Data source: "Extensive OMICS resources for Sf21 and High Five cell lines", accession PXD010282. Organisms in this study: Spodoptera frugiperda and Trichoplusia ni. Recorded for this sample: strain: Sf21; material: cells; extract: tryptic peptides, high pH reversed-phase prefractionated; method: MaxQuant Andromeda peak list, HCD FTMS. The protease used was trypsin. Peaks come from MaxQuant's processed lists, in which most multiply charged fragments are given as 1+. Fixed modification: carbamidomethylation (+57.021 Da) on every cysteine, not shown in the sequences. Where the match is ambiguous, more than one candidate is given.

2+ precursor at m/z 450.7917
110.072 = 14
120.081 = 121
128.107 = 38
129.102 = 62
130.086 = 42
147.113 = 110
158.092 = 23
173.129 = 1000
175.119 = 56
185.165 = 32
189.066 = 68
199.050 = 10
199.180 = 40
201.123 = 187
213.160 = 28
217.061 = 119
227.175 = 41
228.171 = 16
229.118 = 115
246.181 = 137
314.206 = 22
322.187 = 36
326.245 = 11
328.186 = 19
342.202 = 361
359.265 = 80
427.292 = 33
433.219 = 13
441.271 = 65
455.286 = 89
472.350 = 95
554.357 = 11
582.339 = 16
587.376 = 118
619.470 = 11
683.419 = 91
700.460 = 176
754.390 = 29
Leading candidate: SLIDILVK 99%
Modified residues: none; Formula: C42H77N9O12; Calculated monoisotopic mass: 899.5692 Da; Precursor error: -0.4 ppm; Share of listed intensity explained: 80%; Backbone bonds with an ion: 6 of 7; Neutral mass: 899.569 Da; Specificity: one end was not made by the enzyme
Peak assignments:
| m/z | ion |
|---|---|
| 129.102 | y1-H2O |
| 130.086 | y1-NH3 |
| 147.113 | y1 |
| 173.129 | a2 |
| 185.165 | internal LV-CO |
| 199.180 | internal LI-CO |
| 201.123 | b2 |
| 213.160 | internal LV |
| 227.175 | internal LI |
| 228.171 | y2-H2O |
| 229.118 | internal ID |
| 246.181 | y2 |
| 314.206 | b3 |
| 326.245 | internal ILV |
| 342.202 | internal LID |
| 359.265 | y3 |
| 441.271 | internal DILV |
| 455.286 | internal LIDI |
| 472.350 | y4 |
| 587.376 | y5 |
| 700.460 | y6 |